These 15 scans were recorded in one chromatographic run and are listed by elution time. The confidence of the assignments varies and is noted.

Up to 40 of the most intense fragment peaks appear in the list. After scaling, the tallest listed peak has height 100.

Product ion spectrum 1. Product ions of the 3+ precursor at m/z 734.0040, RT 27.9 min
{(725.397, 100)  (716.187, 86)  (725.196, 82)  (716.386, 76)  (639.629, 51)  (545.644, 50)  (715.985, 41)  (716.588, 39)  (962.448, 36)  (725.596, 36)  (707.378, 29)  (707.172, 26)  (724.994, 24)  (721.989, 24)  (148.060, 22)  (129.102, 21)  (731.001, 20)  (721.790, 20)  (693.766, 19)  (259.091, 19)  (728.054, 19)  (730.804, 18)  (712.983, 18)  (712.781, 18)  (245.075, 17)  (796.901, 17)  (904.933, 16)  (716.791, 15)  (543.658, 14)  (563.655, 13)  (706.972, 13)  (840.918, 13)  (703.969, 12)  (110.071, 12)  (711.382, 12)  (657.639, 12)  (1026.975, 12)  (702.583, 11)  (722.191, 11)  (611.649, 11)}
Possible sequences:
  PKKM(ox)APPPKEVEEDSEDEE - 60%
Observed mass: 2198.990 Da
Peak identities:
* 148.060 = y1
* 259.091 = y2-H2O
* 796.901 = b14^2+
* 904.933 = b16^2+
* 962.448 = b17^2+
* 1026.975 = b18^2+

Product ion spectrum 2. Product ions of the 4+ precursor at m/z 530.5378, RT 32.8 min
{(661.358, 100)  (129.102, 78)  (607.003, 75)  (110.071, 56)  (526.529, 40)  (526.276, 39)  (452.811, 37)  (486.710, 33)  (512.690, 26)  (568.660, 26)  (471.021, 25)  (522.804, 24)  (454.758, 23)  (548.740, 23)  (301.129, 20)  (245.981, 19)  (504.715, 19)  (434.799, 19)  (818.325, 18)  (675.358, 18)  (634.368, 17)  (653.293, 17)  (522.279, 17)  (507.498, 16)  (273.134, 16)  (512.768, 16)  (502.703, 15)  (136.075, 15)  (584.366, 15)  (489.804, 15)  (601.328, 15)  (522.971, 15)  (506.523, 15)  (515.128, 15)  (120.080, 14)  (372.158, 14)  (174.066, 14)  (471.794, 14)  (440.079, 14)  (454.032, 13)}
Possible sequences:
  HYDKILAHSRIRGRDQGP - 90%
Theoretical neutral mass: 2118.1195 Da
Explained intensity: 40%
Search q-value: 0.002
From protein: Periostin (POSTN, Q15063)
Taxon: Homo sapiens
Observed mass: 2118.122 Da
Residues the ladder does not order: D3-L6, A7-R14, Q16-P18
Peak identities:
* 110.071 = Imm-H
* 136.075 = Imm-Y
* 273.134 = a2
* 301.129 = b2
* 526.276 = precursor-NH3^4+
* 526.529 = precursor-NH3^4+ 13C
* 568.660 = b14^3+
* 607.003 = b15^3+
* 661.358 = y17^3+
* 675.358 = y12^2+

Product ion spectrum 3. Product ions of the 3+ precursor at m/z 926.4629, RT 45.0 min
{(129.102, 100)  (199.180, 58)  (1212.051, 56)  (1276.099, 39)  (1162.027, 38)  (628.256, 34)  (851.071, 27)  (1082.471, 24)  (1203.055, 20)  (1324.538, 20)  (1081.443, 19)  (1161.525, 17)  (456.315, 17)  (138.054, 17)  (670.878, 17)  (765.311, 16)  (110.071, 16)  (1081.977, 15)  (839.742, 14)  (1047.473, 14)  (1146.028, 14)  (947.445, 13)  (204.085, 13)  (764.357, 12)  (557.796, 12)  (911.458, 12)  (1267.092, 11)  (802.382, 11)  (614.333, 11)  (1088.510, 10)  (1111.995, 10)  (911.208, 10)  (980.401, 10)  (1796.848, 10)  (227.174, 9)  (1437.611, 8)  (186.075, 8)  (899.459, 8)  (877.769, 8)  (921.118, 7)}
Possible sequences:
  LIKTVETRDGQVINETSQHHDDLE - 90%
Theoretical neutral mass: 2776.3628 Da
Explained intensity: 58%
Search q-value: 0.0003
From protein: Vimentin (VIM, P08670)
Taxon: Homo sapiens
Observed mass: 2776.367 Da
Residues the ladder does not order: T7-V12, N14-E15, S17-Q18, H20-E24
Peak identities:
* 110.071 = Imm-H
* 199.180 = a2
* 227.174 = b2
* 456.315 = b4
* 628.256 = y5
* 670.878 = b12^2+
* 765.311 = y6
* 851.071 = y22^3+
* 980.401 = y8
* 1047.473 = y18^2+
* 1081.443 = y9
* 1111.995 = y19^2+
* 1161.525 = y20^2+
* 1162.027 = y20^2+ 13C
* 1203.055 = y21-H2O^2+
* 1212.051 = y21^2+
* 1267.092 = y22-H2O^2+
* 1276.099 = y22^2+
* 1324.538 = y11
* 1437.611 = y12

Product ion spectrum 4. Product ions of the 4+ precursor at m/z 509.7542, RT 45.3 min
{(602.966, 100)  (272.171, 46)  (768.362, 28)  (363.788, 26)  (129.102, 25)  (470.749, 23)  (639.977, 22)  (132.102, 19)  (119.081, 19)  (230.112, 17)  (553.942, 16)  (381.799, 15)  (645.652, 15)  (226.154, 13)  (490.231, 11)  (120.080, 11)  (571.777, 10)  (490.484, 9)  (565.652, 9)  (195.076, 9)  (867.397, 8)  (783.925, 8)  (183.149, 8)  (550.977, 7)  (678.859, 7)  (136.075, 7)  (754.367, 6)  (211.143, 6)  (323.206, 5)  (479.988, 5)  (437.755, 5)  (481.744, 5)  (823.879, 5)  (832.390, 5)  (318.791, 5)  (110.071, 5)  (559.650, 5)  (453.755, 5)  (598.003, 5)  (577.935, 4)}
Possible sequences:
  TQFVRFDSDAASPRGEPR - 90%
Theoretical neutral mass: 2034.9872 Da
Explained intensity: 43%
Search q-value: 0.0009
From protein: HLA class I histocompatibility antigen, C alpha chain (HLA-C, P10321)
Taxon: Homo sapiens
Observed mass: 2034.988 Da
Residues the ladder does not order: V4-D7, S8-D9, A10-E16, P17-R18
Peak identities:
* 120.080 = Imm-F
* 230.112 = b2
* 272.171 = y2
* 470.749 = y9^2+
* 553.942 = y15^3+
* 571.777 = y11^2+
* 602.966 = y16^3+
* 645.652 = y17^3+

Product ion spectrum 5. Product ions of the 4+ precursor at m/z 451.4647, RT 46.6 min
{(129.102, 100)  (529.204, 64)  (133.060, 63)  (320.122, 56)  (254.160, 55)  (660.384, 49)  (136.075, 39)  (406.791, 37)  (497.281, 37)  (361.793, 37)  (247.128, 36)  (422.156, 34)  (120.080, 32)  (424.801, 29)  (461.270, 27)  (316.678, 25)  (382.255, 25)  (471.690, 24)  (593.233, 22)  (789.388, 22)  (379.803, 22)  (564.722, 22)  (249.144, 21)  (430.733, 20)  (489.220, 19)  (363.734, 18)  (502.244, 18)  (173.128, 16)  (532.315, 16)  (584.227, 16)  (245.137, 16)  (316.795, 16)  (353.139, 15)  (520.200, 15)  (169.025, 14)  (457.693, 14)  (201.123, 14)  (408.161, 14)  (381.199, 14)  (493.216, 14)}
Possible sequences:
  KHECTLSSQEYVHEL - 60%
Observed mass: 1801.830 Da
Peak identities:
* 136.075 = Imm-Y
* 249.144 = y4^2+
* 497.281 = y4
* 789.388 = y6

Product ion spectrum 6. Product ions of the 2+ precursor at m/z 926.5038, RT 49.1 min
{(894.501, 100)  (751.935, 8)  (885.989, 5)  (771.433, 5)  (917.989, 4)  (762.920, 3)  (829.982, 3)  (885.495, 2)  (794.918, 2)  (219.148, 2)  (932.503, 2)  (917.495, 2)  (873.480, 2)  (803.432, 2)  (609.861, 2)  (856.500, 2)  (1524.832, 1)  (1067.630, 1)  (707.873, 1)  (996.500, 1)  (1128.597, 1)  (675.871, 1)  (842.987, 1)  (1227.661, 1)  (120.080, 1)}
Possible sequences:
  VFPSIVGRPRHQGVM(ox)VG - 60%
Observed mass: 1850.993 Da
Peak identities:
* 120.080 = Imm-F
* 219.148 = a2
* 771.433 = y15-CH4SO^2+
* 794.918 = y15-NH3^2+
* 803.432 = y15^2+
* 856.500 = b8
* 894.501 = precursor-CH4SO^2+
* 917.495 = precursor-H2O^2+
* 917.989 = precursor-NH3^2+
* 932.503 = y9-CH4SO
* 996.500 = y9

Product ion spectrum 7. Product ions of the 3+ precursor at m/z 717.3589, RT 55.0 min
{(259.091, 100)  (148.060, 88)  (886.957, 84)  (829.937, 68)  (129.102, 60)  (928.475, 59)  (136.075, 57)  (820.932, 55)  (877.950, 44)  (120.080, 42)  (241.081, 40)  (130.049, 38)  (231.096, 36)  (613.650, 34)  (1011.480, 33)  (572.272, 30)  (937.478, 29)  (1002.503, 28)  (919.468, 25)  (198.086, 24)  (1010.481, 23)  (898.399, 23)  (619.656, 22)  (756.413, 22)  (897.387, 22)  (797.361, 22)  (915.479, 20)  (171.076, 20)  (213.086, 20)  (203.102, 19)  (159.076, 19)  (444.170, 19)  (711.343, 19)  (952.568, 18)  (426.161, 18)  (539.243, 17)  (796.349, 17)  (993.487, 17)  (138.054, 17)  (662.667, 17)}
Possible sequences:
  ESTGSIAKRLQSIGTENTEE - 60%
Observed mass: 2149.055 Da
Peak identities:
* 130.049 = y1-H2O
* 148.060 = y1
* 159.076 = TG internal
* 203.102 = TE-CO internal
* 213.086 = TE-H2O internal
* 231.096 = TE internal
* 259.091 = y2-H2O
* 444.170 = b5-H2O
* 711.343 = precursor-H2O^3+
* 756.413 = b15-H2O^2+
* 820.932 = b16-H2O^2+
* 829.937 = b16^2+
* 877.950 = b17-H2O^2+
* 886.957 = b17^2+
* 928.475 = b18-H2O^2+
* 937.478 = b18^2+
* 993.487 = b19-NH3^2+
* 1002.503 = y19-NH3^2+

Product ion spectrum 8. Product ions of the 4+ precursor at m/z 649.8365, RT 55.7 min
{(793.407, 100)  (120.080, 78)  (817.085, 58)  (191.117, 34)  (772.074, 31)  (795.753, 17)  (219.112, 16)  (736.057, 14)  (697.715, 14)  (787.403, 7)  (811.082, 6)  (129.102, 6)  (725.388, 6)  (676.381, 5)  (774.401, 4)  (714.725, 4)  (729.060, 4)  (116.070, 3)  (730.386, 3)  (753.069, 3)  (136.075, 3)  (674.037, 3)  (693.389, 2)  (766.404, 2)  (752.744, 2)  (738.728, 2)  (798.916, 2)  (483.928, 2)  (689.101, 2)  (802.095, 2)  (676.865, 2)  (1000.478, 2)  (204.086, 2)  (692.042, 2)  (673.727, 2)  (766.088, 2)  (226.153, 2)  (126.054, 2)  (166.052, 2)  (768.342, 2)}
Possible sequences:
  FAGDDAPRAVFPSIVGRPRHQGVM(ox) - 90%
Theoretical neutral mass: 2595.3129 Da
Explained intensity: 75%
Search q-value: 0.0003
Observed mass: 2595.317 Da
Residues the ladder does not order: P7-V10, S13-V23
Peak identities:
* 120.080 = Imm-F
* 166.052 = y1
* 191.117 = a2
* 219.112 = b2
* 483.928 = y13^3+
* 674.037 = y18^3+
* 676.865 = y12^2+
* 693.389 = y13-CH4SO^2+
* 697.715 = y19^3+
* 725.388 = y13^2+
* 736.057 = y20^3+
* 774.401 = y21^3+
* 793.407 = y22^3+
* 798.916 = y14^2+
* 817.085 = y23^3+
* 1000.478 = b10

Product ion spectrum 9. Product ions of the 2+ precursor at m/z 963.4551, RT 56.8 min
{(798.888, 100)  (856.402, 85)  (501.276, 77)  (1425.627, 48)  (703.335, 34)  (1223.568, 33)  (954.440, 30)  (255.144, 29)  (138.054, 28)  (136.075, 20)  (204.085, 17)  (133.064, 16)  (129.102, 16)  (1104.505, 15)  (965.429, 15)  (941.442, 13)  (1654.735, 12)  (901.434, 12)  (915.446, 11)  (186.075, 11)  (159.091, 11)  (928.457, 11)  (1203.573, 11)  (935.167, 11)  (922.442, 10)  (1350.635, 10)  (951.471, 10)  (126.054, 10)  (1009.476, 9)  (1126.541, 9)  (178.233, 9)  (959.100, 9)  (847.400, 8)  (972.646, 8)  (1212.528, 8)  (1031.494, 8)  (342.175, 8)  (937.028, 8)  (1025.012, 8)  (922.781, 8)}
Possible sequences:
  VDDTQFVRFDSDAASPR - 90%
Theoretical neutral mass: 1924.8915 Da
Explained intensity: 64%
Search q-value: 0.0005
Observed mass: 1924.896 Da
Residues the ladder does not order: V1-D2, T4-R8, F9-D10, S11-D12, A13-S15, P16-R17
Peak identities:
* 255.144 = y2-NH3
* 342.175 = y3-NH3
* 501.276 = y5
* 703.335 = y7
* 798.888 = y14^2+
* 847.400 = y15-H2O^2+
* 856.402 = y15^2+
* 954.440 = precursor-H2O^2+
* 965.429 = y9
* 1104.505 = y10-NH3
* 1203.573 = y11-NH3
* 1223.568 = b10
* 1350.635 = y12-NH3
* 1425.627 = b12
* 1654.735 = b15

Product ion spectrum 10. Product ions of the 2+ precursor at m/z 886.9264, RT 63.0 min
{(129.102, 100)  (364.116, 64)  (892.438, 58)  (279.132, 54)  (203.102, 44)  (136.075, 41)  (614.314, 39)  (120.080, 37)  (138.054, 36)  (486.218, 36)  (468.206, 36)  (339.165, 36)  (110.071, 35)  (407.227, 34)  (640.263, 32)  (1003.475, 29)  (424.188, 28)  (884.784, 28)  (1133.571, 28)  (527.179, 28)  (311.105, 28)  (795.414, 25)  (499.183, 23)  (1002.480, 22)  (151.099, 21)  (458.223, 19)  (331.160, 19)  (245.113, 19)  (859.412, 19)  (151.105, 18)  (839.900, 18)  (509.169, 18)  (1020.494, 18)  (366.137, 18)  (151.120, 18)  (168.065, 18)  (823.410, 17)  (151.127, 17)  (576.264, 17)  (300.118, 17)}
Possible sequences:
  SEM(ox)YLIQPDSSVKPY - 99%
Theoretical neutral mass: 1771.8339 Da
Explained intensity: 48%
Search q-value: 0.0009
From protein: Fibrinogen beta chain (FGB, P02675)
Taxon: Homo sapiens
Observed mass: 1771.838 Da
Residues the ladder does not order: S1-M3, P8-V12, P14-Y15
Peak identities:
* 136.075 = Imm-Y
* 279.132 = y2
* 300.118 = b3-CH4SO
* 364.116 = b3
* 407.227 = y3
* 424.188 = M(ox)YL internal
* 486.218 = PDSSV internal
* 499.183 = a4
* 509.169 = b4-H2O
* 527.179 = b4
* 576.264 = b5-CH4SO
* 614.314 = PDSSVK internal
* 640.263 = b5
* 892.438 = y8
* 1002.480 = y9-H2O
* 1003.475 = y9-NH3
* 1020.494 = y9
* 1133.571 = y10

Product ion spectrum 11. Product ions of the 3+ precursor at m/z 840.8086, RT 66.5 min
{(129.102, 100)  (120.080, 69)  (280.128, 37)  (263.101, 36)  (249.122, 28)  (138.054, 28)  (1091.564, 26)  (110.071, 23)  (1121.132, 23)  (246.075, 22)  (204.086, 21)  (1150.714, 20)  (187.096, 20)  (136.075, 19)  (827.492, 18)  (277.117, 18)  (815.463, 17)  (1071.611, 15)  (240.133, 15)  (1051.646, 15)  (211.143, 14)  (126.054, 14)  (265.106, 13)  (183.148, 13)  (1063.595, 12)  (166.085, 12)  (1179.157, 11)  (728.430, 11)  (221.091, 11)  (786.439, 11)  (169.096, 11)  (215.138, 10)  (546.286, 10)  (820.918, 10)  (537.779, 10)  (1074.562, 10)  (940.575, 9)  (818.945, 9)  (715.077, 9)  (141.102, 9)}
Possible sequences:
  FEKSKEQLTPLIKKAGTELVNF - 60%
Observed mass: 2519.404 Da
Peak identities:
* 120.080 = Imm-F
* 166.085 = y1
* 249.122 = a2
* 263.101 = y2-NH3
* 277.117 = b2
* 280.128 = y2
* 537.779 = b9-NH3^2+
* 546.286 = b9^2+
* 1071.611 = b19^2+
* 1091.564 = b9
* 1121.132 = b20^2+

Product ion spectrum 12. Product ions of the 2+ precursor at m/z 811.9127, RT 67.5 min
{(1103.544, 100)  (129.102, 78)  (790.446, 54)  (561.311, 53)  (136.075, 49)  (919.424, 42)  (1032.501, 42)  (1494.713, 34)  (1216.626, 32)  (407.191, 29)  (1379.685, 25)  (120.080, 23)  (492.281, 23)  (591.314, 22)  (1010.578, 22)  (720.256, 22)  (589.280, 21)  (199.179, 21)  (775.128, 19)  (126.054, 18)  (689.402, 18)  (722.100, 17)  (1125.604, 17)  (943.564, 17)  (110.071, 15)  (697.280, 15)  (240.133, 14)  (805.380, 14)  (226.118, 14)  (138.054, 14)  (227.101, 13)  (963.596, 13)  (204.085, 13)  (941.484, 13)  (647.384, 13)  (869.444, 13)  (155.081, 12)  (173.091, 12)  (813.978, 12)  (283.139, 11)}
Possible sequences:
  KDYIALNEDLRSW - 50%
  KDYLALNEDLRSW - 50%
These differ only by I and L, which have the same mass.
Observed mass: 1621.811 Da
Peak identities, taking the likeliest candidate:
* 136.075 = Imm-Y
* 226.118 = b2-H2O
* 227.101 = b2-NH3
* 407.191 = b3
* 561.311 = y4
* 591.314 = b5
* 805.380 = y6
* 919.424 = y7
* 1032.501 = y8
* 1103.544 = y9
* 1216.626 = y10
* 1379.685 = y11
* 1494.713 = y12

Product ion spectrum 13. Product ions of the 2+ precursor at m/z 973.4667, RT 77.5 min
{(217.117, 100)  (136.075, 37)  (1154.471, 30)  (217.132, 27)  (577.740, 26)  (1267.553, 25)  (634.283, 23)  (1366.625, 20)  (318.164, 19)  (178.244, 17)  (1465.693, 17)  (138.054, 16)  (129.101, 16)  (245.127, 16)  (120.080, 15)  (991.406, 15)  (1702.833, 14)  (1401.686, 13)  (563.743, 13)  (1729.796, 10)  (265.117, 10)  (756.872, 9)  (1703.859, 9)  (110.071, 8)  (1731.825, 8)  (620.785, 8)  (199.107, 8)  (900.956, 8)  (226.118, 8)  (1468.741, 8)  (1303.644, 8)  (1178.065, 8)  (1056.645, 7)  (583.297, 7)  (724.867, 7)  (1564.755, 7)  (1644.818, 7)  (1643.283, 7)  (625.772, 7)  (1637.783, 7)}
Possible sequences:
  DNEM(ox)RVTEYLVVYTPT - 90%
Theoretical neutral mass: 1944.9139 Da
Explained intensity: 59%
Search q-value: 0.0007
From protein: Tenascin (TNC, P24821)
Taxon: Homo sapiens
Observed mass: 1944.919 Da
Residues the ladder does not order: D1-E8, P15-T16
Peak identities:
* 136.075 = Imm-Y
* 199.107 = y2-H2O
* 217.117 = y2
* 265.117 = YT internal
* 318.164 = y3
* 577.740 = b9^2+
* 625.772 = b10-NH3^2+
* 634.283 = b10^2+
* 991.406 = b8
* 1154.471 = b9
* 1267.553 = b10
* 1366.625 = b11
* 1401.686 = b12-CH4SO
* 1465.693 = b12
* 1564.755 = b13-CH4SO
* 1729.796 = b14

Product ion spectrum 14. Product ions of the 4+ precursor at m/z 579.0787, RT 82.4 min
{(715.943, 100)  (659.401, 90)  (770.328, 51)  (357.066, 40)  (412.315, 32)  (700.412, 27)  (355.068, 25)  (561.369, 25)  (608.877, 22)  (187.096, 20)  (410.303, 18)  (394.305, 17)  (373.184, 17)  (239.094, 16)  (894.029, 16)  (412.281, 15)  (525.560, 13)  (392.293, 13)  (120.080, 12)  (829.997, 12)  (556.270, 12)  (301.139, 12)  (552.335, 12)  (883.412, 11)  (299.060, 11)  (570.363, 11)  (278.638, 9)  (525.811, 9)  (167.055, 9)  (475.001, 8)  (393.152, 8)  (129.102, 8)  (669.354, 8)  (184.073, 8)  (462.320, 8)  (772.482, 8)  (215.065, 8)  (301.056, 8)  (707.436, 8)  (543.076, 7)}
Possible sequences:
  (ac)-GDPSKQDILTIFKRLRSVPT - 90%
Theoretical neutral mass: 2312.2852 Da
Explained intensity: 55%
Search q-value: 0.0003
From protein: ADP-ribosylation factor GTPase-activating protein 3 (ARFGAP3, Q9NP61)
Taxon: Homo sapiens
Observed mass: 2312.286 Da
Residues the ladder does not order: G1-D2, P3-K5, F12-T20
Peak identities:
* 120.080 = Imm-F
* 215.065 = b2
* 525.560 = y18^4+
* 525.811 = y18^4+ 13C
* 552.335 = y9^2+
* 556.270 = PSKQD internal
* 608.877 = y10^2+
* 659.401 = y11^2+
* 669.354 = PSKQDI internal
* 700.412 = y18^3+
* 707.436 = y12-NH3^2+
* 715.943 = y12^2+
* 770.328 = b7
* 772.482 = y13^2+
* 829.997 = y14^2+
* 883.412 = b8
* 894.029 = y15^2+

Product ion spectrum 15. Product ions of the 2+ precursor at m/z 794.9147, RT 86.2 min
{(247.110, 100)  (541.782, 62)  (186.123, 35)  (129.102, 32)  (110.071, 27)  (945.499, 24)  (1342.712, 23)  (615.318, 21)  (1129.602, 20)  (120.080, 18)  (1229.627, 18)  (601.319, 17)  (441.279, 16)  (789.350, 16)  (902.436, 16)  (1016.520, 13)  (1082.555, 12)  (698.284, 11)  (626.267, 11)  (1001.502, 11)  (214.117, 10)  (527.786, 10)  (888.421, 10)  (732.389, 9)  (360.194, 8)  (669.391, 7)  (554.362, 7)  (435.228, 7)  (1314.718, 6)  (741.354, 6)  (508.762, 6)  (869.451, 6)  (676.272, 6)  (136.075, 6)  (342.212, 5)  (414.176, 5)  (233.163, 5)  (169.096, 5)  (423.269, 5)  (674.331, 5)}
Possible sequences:
  NVKVLDFEHFLPM - 99%
Theoretical neutral mass: 1587.8119 Da
Explained intensity: 64%
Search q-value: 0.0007
From protein: Myosin light polypeptide 6 (MYL6, P60660)
Taxon: Homo sapiens
Observed mass: 1587.815 Da
Residues the ladder does not order: N1-V2, F7-E8, P12-M13
Peak identities:
* 110.071 = Imm-H
* 120.080 = Imm-F
* 186.123 = a2
* 214.117 = b2
* 247.110 = y2
* 342.212 = b3
* 360.194 = y3
* 414.176 = FEH internal
* 423.269 = b4-H2O
* 441.279 = b4
* 541.782 = b9^2+
* 554.362 = b5
* 615.318 = b10^2+
* 669.391 = b6
* 945.499 = b8
* 1082.555 = b9
* 1229.627 = b10
* 1314.718 = a11
* 1342.712 = b11

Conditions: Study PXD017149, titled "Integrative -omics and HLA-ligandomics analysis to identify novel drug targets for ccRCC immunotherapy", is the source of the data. The biological material was derived from Homo sapiens. Recorded for this sample: material: tumor tissue; clinical group: clear cell renal cell carcinoma; extract: HLA class II peptides (Tü39 and L243 immunoprecipitation). Was there a digestion step? No, the peptides were measured without protease treatment. Acquisition details: instrument LTQ Orbitrap, fragmentation HCD.